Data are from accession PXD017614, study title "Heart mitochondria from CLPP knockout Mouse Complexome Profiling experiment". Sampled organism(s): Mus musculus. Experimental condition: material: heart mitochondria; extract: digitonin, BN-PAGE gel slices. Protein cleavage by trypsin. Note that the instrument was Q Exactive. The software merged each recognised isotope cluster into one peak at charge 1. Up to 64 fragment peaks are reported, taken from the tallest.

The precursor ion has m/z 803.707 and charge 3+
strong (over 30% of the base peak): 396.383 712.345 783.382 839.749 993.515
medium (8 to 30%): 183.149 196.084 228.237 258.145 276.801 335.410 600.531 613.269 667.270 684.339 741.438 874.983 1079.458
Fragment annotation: {"783.382": "b7", "712.345": "b6", "993.515": "b9", "258.145": "y2-18", "613.269": "b5"}
Suggested sequence: FAQEHVAPLVSSM(ox)DENSKM(ox)EK
Match probability: 60%
Alternative assignments: none close